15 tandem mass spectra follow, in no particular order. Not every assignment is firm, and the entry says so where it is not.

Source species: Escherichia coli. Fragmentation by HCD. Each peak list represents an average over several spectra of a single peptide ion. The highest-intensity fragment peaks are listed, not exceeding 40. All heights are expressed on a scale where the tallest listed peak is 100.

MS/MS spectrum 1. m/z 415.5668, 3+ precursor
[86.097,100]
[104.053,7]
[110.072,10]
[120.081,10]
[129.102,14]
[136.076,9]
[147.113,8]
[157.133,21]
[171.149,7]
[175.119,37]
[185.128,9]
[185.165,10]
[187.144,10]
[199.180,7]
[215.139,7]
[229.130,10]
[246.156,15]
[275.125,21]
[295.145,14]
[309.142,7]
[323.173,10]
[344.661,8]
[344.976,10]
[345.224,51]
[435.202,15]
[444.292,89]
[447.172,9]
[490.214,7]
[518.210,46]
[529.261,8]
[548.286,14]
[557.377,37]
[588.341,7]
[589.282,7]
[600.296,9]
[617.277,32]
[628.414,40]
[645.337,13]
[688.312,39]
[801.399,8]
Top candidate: HHGDAVAIVVAR
Confidence: 99%
Close rivals: none
Share of listed intensity explained: 76%
Taxon: Escherichia coli
Peak annotations:
86.097,imm. L/I
110.072,imm. H
157.133,int AI-CO
175.119,y1
185.128,int AI
229.130,y2-NH3
246.156,y2
275.125,b2
309.142,b6++
344.661,b7++
345.224,y3
444.292,y4
447.172,b4
490.214,a5
518.210,b5
557.377,y5
589.282,a6
617.277,b6
628.414,y6
688.312,b7
801.399,b8

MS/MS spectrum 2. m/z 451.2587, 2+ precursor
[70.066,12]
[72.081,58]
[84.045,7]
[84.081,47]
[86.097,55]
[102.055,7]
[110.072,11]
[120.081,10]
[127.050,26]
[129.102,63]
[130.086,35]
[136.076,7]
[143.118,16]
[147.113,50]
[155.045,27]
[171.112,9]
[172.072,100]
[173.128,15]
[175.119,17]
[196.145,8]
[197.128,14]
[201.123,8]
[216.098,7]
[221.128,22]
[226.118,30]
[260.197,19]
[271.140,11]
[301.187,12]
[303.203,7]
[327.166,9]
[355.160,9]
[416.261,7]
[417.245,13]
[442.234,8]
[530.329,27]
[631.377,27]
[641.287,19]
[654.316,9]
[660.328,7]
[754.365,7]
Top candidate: GNVTINGVK
Confidence: 99%
Close rivals: none
Share of listed intensity explained: 65%
Taxon: Escherichia coli
Peak annotations:
72.081,imm. V
84.081,imm. K-NH3
86.097,imm. L/I
129.102,y1-H2O
130.086,y1-NH3
147.113,y1
155.045,b2-NH3
172.072,b2
173.128,int VT-CO
201.123,int VT
271.140,b3
303.203,y3
355.160,b4-NH3
417.245,y4
530.329,y5
631.377,y6

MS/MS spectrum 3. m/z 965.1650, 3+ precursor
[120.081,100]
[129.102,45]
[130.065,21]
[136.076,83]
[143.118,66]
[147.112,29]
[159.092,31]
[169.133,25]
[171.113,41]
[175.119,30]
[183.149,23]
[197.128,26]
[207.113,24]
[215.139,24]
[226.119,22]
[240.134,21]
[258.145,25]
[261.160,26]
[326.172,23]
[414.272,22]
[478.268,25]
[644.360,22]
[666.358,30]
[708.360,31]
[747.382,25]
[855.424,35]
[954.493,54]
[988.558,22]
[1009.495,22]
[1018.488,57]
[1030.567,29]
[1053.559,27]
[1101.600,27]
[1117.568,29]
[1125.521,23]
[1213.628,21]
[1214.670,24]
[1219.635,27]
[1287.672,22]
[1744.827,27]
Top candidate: GLSFGGSLIRPEATGYGLVYFTEAM(ox)LK
Confidence: 90%
Close rivals: none
Share of listed intensity explained: 62%
Taxon: Escherichia coli
Peak annotations:
120.081,imm. F
129.102,y1-H2O
136.076,imm. Y
143.118,a2
147.112,y1
171.113,b2
240.134,b3-H2O
258.145,b3
414.272,y4-CH4SO
478.268,y4
644.360,y6-CH4SO
708.360,y6
855.424,y7
954.493,y8-CH4SO
988.558,b10
1018.488,y8
1053.559,y9-CH4SO
1117.568,y9
1213.628,y10-NH3
1214.670,b12
1287.672,y11

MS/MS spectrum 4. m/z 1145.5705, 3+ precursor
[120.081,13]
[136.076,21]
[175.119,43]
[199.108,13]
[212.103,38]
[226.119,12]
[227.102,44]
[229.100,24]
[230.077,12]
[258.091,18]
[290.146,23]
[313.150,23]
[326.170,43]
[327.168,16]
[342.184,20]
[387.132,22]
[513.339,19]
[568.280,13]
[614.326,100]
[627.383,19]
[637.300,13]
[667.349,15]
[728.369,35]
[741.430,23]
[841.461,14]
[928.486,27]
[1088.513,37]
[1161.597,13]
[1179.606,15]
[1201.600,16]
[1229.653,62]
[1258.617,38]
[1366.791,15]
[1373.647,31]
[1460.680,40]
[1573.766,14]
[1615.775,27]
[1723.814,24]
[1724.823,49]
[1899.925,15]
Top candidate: GTSVYFPSQVIPM(ox)LPEVLSN(deam)GLC(cam)SLNPQVDR
Confidence: 90%
Close rivals: none
Share of listed intensity explained: 64%
Taxon: Escherichia coli
Peak annotations:
120.081,imm. F
136.076,imm. Y
175.119,y1
199.108,int PE-CO
212.103,int NP
226.119,int PQ
227.102,int PE
290.146,y2
313.150,int PSQ
326.170,int PEV
327.168,b4-H2O
614.326,y5
637.300,b6-H2O
728.369,y6
841.461,y7
928.486,y8
1088.513,y9
1161.597,b11-H2O
1179.606,b11
1201.600,y10
1258.617,y11
1373.647,y12
1460.680,y13
1573.766,y14

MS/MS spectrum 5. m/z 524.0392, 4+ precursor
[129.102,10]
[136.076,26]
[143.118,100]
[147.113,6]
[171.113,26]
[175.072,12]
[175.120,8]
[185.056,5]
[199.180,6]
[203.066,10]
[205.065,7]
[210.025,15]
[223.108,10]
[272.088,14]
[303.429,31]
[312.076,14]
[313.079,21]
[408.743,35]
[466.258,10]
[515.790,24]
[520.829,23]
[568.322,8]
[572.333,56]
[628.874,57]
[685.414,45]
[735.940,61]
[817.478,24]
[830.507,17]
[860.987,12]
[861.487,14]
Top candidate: GLDSSYTLILVDGKRVNSR
Confidence: 99%
Close rivals: none
Share of listed intensity explained: 74%
Taxon: Escherichia coli
Peak annotations:
136.076,imm. Y
143.118,a2
171.113,b2
175.072,int SS
175.120,y1
185.056,int DS-H2O
203.066,int DS
408.743,y7++
466.258,y8++
515.790,y9++
572.333,y10++
628.874,y11++
685.414,y12++
735.940,y13++
817.478,y14++
860.987,y15++
861.487,y15++ isotope

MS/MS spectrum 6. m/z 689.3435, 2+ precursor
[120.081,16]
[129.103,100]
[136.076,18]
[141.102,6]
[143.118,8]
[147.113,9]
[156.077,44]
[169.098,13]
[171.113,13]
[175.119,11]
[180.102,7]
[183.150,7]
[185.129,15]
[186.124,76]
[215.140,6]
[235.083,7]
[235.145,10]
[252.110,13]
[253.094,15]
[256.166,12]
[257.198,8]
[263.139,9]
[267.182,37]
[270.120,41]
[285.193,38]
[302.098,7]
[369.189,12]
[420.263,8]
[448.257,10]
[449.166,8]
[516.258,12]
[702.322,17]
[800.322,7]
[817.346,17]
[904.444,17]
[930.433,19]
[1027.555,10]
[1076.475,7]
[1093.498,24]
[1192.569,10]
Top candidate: GKVYLDGEFVNH
Confidence: 99%
Close rivals: none
Share of listed intensity explained: 68%
Taxon: Escherichia coli
Peak annotations:
120.081,imm. F
136.076,imm. Y
156.077,y1
169.098,b2-NH3
186.124,b2
235.145,int VY-CO
252.110,y2-H2O
253.094,y2-NH3
257.198,a3
263.139,int VY
267.182,b3-H2O
270.120,y2
285.193,b3
302.098,int DGE
369.189,y3
420.263,a4
448.257,b4
449.166,int DGEF
516.258,y4
702.322,y6
800.322,y7-NH3
817.346,y7
930.433,y8
1076.475,y9-NH3
1093.498,y9
1192.569,y10

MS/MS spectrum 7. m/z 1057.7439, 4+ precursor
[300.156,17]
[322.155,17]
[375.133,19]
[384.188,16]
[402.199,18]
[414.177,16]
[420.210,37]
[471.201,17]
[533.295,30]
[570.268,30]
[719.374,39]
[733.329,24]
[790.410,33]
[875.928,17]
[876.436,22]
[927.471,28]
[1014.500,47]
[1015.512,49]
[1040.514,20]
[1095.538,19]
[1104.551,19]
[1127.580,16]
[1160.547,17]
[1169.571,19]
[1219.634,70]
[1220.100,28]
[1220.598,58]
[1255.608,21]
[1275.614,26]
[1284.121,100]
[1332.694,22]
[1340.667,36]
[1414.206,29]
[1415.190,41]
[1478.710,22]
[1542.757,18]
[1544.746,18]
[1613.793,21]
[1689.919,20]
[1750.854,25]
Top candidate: GVSGTWYFGAN(deam)MEFIGATMQQTVHAEQSAISHAWLSGEK
Confidence: 90%
Close rivals: none
Share of listed intensity explained: 74%
Taxon: Escherichia coli
Peak annotations:
375.133,int GAN(deam)M
384.188,b5-H2O
402.199,b5
420.210,y4
533.295,y5
570.268,b6-H2O
719.374,y6
733.329,b7-H2O
790.410,y7
875.928,y16++
876.436,y16++ isotope
927.471,y8
1014.500,y9
1015.512,y9 isotope
1095.538,y20-NH3++
1127.580,y10
1169.571,y21++
1220.100,y22++
1220.598,y22++ isotope
1255.608,y23++
1275.614,y24-NH3++
1284.121,y24++
1340.667,y25++
1414.206,y26++
1478.710,y27++
1542.757,y14
1613.793,y15
1750.854,y16

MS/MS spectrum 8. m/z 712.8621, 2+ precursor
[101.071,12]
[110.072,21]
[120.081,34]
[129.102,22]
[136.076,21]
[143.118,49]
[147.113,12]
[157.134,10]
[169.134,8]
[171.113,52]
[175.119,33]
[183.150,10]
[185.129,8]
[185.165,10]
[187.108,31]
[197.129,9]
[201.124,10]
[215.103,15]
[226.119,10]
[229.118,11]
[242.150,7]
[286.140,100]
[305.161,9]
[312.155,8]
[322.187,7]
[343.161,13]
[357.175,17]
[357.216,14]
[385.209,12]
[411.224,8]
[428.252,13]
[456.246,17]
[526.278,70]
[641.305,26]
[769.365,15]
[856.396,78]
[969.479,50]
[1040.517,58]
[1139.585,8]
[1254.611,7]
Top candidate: GLDVAISQN(deam)GFFR
Confidence: 99%
Close rivals: none
Share of listed intensity explained: 81%
Taxon: Escherichia coli
Peak annotations:
101.071,imm. Q
120.081,imm. F
143.118,a2
157.134,int AI-CO
171.113,b2
175.119,y1
185.129,int AI
187.108,int DV-CO
201.124,int IS
215.103,int DV
229.118,int LD
286.140,b3
305.161,y2-NH3
322.187,y2
357.216,a4
385.209,b4
428.252,a5
456.246,b5
526.278,y4
641.305,y5
769.365,y6
856.396,y7
969.479,y8
1040.517,y9
1139.585,y10
1254.611,y11

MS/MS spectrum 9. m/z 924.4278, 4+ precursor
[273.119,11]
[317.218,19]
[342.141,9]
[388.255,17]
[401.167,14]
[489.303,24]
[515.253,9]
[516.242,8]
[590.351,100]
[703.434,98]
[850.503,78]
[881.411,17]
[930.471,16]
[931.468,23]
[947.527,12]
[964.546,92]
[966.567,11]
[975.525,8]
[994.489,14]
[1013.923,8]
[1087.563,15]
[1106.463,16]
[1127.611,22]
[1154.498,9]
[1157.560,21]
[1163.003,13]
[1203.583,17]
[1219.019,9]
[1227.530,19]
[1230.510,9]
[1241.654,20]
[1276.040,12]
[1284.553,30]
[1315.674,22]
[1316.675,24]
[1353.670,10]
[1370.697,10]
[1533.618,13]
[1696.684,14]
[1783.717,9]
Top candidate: GNTSLYDHNDNTSDYSKNGAGIENYNFITTAGLK
Confidence: 90%
Close rivals: none
Share of listed intensity explained: 71%
Peak annotations:
273.119,b3
317.218,y3
342.141,b4-H2O
388.255,y4
489.303,y5
590.351,y6
703.434,y7
850.503,y8
947.527,y9-NH3
964.546,y9
1013.923,b18++
1106.463,b21++
1127.611,y10
1154.498,b22-NH3++
1163.003,b22++
1219.019,b23-NH3++
1227.530,b23++
1241.654,y11
1276.040,b24-NH3++
1284.553,b24++
1353.670,y12-NH3
1370.697,y12

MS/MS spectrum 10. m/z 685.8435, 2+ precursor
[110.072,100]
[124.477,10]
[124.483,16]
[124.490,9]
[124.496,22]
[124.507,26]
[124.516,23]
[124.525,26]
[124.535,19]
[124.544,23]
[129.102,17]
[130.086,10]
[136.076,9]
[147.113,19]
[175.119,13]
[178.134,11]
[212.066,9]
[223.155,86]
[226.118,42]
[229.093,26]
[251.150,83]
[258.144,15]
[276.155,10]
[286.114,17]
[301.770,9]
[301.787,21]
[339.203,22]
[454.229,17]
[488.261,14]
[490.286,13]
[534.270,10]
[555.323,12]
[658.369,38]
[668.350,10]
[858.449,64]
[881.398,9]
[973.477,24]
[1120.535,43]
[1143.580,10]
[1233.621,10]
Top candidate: HLSADDLETLEK
Confidence: 90%
Close rivals: none
Share of listed intensity explained: 43%
Taxon: Escherichia coli
Peak annotations:
110.072,imm. H
129.102,y1-H2O
130.086,y1-NH3
147.113,y1
223.155,a2
251.150,b2
258.144,y2-H2O
276.155,y2
490.286,y4
881.398,b8
1120.535,y10
1233.621,y11

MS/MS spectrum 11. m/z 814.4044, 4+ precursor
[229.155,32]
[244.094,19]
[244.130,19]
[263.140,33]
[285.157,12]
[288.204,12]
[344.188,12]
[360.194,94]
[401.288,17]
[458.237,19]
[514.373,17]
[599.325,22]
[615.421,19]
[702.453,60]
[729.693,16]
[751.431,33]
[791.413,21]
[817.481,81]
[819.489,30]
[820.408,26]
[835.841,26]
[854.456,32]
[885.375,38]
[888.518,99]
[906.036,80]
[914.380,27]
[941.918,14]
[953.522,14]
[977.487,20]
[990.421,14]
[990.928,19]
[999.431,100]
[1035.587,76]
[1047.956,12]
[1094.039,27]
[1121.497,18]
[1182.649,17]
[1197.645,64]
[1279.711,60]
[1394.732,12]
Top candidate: GINESDM(ox)VLMPDASTAVIDPFFADSTLIIR
Confidence: 50%
Close rivals: GINESDMVLM(ox)PDASTAVIDPFFADSTLIIR, 40%
Taxon: Escherichia coli
Peak annotations, taking the likeliest candidate:
285.157,b3
288.204,y2
360.194,int M(ox)VL
401.288,y3
514.373,y4
615.421,y5
702.453,y6
817.481,y7
888.518,y8
1035.587,y9
1182.649,y10
1279.711,y11
1394.732,y12

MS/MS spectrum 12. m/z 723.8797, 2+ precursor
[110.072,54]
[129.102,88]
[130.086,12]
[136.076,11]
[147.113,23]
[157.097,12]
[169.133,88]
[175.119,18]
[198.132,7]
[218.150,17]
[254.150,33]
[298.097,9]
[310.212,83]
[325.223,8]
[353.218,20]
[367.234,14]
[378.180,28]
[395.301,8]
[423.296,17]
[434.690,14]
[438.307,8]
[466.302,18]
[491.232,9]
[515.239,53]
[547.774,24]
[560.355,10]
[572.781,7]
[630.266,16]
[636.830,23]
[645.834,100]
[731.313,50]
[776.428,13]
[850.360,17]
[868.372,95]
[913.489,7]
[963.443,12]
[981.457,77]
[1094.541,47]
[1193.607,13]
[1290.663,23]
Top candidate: GVPVILHTDHC(cam)AK
Confidence: 99%
Close rivals: none
Share of listed intensity explained: 85%
Taxon: Escherichia coli
Peak annotations:
110.072,imm. H
129.102,a2
130.086,y1-NH3
147.113,y1
157.097,b2
218.150,y2
254.150,b3
298.097,int HC(cam)
310.212,int PVI
325.223,a4
353.218,b4
378.180,y3
423.296,int PVIL
434.690,y7++
438.307,a5
466.302,b5
491.232,y8++
515.239,y4
547.774,y9++
560.355,int PVILH
630.266,y5
636.830,y11-H2O++
645.834,y11++
731.313,y6
850.360,y7-H2O
868.372,y7
963.443,y8-H2O
981.457,y8
1094.541,y9
1193.607,y10
1290.663,y11

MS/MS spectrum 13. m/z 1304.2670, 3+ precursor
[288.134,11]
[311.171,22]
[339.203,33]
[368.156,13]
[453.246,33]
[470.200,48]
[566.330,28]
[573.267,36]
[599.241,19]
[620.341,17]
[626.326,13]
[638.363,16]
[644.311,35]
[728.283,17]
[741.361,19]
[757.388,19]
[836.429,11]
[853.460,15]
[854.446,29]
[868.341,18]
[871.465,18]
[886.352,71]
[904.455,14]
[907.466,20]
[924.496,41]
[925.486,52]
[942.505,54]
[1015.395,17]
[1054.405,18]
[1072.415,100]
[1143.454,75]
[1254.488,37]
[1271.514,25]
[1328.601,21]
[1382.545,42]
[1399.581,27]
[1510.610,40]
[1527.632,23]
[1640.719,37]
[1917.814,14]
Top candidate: GTFPQLNLAPVN(deam)FDALFM(ox)NYLQQQAGEGTEEHQDA
Confidence: 75%
Close rivals: GTFPQLNLAPVNFDALFM(ox)N(deam)YLQQQAGEGTEEHQDA, 10%
Taxon: Escherichia coli
Peak annotations, taking the likeliest candidate:
288.134,b3-H2O
339.203,int PQL
453.246,int PQLN
470.200,y4
566.330,int PQLNL
599.241,y5
626.326,b6-H2O
728.283,y6
741.361,b7-NH3
853.460,b8-H2O
854.446,b8-NH3
868.341,y8-H2O
871.465,b8
886.352,y8
924.496,b9-H2O
925.486,b9-NH3
942.505,b9
1015.395,y9
1054.405,y10-H2O
1072.415,y10
1143.454,y11
1254.488,y12-NH3
1271.514,y12
1382.545,y13-NH3
1399.581,y13
1510.610,y14-NH3
1527.632,y14
1640.719,y15
1917.814,y17

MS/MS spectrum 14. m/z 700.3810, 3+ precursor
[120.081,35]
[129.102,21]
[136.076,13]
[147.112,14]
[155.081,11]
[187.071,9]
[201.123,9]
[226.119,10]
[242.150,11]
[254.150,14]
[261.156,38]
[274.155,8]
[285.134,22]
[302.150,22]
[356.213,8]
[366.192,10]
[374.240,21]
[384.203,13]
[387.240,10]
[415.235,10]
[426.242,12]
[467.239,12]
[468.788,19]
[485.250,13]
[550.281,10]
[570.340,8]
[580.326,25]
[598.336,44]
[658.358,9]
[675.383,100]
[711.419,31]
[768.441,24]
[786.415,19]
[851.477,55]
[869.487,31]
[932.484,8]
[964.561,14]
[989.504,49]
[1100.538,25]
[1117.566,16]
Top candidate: HFVTILGTIQGEQPGFINK
Confidence: 99%
Close rivals: none
Share of listed intensity explained: 92%
Taxon: Escherichia coli
Peak annotations:
120.081,imm. F
129.102,y1-H2O
147.112,y1
155.081,int PG
187.071,int GE
201.123,int VT
226.119,int QP
242.150,int IQ
261.156,y2
285.134,b2
302.150,int PGF
356.213,b6++
366.192,b3-H2O
374.240,y3
384.203,b3
415.235,int PGFI
426.242,b8-H2O++
467.239,b4-H2O
485.250,b4
550.281,y10-H2O++
570.340,a5
580.326,b5-H2O
598.336,b5
658.358,y6-NH3
675.383,y6
711.419,b6
768.441,b7
786.415,y7-NH3
851.477,b8-H2O
869.487,b8
932.484,y8
964.561,b9-H2O
989.504,y9
1100.538,y10-NH3
1117.566,y10

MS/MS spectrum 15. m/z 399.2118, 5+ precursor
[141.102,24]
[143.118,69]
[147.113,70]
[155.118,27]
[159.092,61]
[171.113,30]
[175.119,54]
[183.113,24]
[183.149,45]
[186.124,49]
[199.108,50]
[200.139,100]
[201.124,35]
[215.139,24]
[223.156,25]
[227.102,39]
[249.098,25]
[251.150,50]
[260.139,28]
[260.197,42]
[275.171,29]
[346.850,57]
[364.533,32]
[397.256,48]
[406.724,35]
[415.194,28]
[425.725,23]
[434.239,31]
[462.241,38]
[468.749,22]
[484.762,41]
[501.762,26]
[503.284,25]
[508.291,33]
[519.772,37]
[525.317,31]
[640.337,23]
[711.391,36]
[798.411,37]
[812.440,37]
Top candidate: GKNDNKPLSPETWQHLK
Confidence: 99%
Close rivals: none
Share of listed intensity explained: 58%
Taxon: Escherichia coli
Peak annotations:
147.113,y1
159.092,imm. W
183.113,int LS-H2O
186.124,b2
199.108,int PE-CO
201.124,int LS
223.156,int HL-CO
227.102,int PE
251.150,int HL
260.197,y2
346.850,y8+++
397.256,y3
406.724,y6++
415.194,b4
425.725,b8-NH3++
434.239,b8++
462.241,y7-H2O++
468.749,b9-H2O++
508.291,y4-NH3
519.772,y8++
525.317,y4
711.391,y5
812.440,y6